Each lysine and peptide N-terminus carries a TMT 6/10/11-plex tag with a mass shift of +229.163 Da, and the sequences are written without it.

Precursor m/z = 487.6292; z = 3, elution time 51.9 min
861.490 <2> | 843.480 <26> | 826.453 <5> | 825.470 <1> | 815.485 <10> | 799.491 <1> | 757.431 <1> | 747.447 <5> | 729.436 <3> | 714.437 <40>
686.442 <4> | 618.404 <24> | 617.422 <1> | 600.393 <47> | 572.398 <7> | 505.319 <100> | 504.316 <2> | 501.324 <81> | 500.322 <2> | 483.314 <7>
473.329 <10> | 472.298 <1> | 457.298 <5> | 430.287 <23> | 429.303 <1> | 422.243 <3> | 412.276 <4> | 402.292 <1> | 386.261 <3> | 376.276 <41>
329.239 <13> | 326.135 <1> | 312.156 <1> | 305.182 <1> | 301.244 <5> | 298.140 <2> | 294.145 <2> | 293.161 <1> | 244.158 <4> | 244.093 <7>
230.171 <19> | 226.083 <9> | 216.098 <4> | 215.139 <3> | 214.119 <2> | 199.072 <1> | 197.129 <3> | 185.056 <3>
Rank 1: VTLNGELEK
Match probability: 0.80
Other candidates: VTLGNELEK (confidence 0.15)
Fragment matches for the first candidate: int. TL-H2O 197.13 | int. TL 215.14 | tag ion 230.17 | y(2)-H2O(2+) 244.16 | a(1) 301.24 | b(1) 329.24 | y(1) 376.28 | a(2) 402.29 | b(2)-H2O 412.28 | b(2) 430.29 | y(2) 505.32 | y(3)-H2O 600.39 | y(3) 618.40 | a(5) 686.44 | b(5) 714.44 | y(4)-H2O 729.44 | y(4) 747.45 | a(6) 815.49 | b(6)-H2O 825.47 | b(6)-NH3 826.45 | b(6) 843.48

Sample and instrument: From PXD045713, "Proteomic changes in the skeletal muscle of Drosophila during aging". Taxonomy: Drosophila melanogaster. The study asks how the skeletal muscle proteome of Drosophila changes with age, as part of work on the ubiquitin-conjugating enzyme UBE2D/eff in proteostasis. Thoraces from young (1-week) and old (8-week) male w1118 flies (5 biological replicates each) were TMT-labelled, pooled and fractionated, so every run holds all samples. Sample conditions: run type: fraction series; strain: w1118; material: thorax (skeletal muscle), male; mixed conditions: age 1 week and 8 weeks; fraction: 15. Peptides were produced with trypsin as the protease. Instrument = Orbitrap Fusion; fragmentation = HCD.